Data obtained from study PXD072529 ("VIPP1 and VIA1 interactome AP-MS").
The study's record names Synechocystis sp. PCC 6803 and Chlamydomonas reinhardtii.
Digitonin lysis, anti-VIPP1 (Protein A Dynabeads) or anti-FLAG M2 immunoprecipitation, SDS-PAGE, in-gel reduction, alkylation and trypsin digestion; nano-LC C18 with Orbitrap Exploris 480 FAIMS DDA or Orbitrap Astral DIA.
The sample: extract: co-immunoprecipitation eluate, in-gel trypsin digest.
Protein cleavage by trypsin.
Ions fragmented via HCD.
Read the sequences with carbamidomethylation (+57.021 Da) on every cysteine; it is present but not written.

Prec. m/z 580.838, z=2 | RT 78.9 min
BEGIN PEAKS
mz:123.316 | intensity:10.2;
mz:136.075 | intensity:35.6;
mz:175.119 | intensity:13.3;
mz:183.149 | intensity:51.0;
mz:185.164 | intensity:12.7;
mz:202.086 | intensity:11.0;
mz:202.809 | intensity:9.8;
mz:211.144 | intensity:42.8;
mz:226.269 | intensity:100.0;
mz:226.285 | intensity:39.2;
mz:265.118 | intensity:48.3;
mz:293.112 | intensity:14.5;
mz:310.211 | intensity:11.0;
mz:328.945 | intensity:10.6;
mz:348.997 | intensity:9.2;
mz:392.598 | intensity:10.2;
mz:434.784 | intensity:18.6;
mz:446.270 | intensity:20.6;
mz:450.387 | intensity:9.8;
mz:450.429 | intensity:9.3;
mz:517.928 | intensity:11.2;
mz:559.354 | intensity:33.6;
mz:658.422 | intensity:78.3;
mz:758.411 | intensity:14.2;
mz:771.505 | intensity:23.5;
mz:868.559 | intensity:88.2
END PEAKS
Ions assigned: imm Y 136.075, y1 175.119, internal PI-CO 183.149, internal PI 211.144, a2 265.118, b2 293.112, internal PIV 310.211, y8++ 434.784, y4 446.270, y5 559.354, y6 658.422, y7 771.505, y8 868.559
Candidates:
#1 YEPIVLGITR (secure, 99%)
Modified residues: none; Molecular formula: C54H89N13O15; Explained intensity: 65%; Bonds covered: 6 of 9; Observed mass: 1159.661 Da; Stretches of unproven order: Y1-E2, G7-T9